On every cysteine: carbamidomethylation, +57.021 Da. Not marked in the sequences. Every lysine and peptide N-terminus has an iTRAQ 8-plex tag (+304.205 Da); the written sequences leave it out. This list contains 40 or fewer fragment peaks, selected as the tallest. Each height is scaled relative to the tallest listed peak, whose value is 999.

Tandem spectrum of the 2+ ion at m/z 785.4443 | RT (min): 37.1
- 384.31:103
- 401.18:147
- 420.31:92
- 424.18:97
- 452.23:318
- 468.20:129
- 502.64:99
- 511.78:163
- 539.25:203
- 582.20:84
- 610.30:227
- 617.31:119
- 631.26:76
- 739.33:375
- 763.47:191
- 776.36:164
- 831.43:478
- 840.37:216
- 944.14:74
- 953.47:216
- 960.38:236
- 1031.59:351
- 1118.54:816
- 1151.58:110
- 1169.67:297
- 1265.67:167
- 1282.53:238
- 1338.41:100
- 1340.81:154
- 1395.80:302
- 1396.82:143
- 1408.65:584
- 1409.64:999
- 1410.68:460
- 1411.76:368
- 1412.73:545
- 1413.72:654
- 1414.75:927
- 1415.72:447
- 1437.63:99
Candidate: FSAETLSELIR
How sure: 99%
Modifications: only the fixed ones; Formula: C63[13C]7H116N17[15N]O22; Theoretical neutral mass: 1568.8717 Da; Mass error: +1.5 ppm; Explained intensity: 44%; Backbone bonds with an ion: 9 of 10; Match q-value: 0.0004; Protein match: Fatty acid synthase subunit beta (FAS1, P07149); Position in protein: 190-200; Protein's organism: Saccharomyces cerevisiae; Measured neutral mass: 1568.874 Da
Peak identities:
- 384.31:103 [?]
- 401.18:147 [y3]
- 420.31:92 [?]
- 424.18:97 [a1]
- 452.23:318 [b1]
- 468.20:129 [?]
- 502.64:99 [?]
- 511.78:163 [?]
- 539.25:203 [b2]
- 582.20:84 [a3]
- 610.30:227 [b3]
- 617.31:119 [y5]
- 631.26:76 [?]
- 739.33:375 [b4]
- 763.47:191 [?]
- 776.36:164 [p-H2O 2+]
- 831.43:478 [y7]
- 840.37:216 [b5]
- 944.14:74 [?]
- 953.47:216 [b6]
- 960.38:236 [y8]
- 1031.59:351 [y9]
- 1118.54:816 [y10]
- 1151.58:110 [b8-H2O]
- 1169.67:297 [b8]
- 1265.67:167 [?]
- 1282.53:238 [b9]
- 1338.41:100 [?]
- 1340.81:154 [?]
- 1395.80:302 [b10]
- 1396.82:143 [b10 13C]
- 1408.65:584 [?]
- 1409.64:999 [?]
- 1410.68:460 [?]
- 1411.76:368 [?]
- 1412.73:545 [?]
- 1413.72:654 [?]
- 1414.75:927 [?]
- 1415.72:447 [?]
- 1437.63:99 [?]

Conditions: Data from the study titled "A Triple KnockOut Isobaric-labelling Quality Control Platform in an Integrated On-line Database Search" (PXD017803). The sample under study is from Saccharomyces cerevisiae. Enzymatic digestion was performed using trypsin. MS2 fragmentation method: CID. Fragment m/z values are accurate only to about 0.5.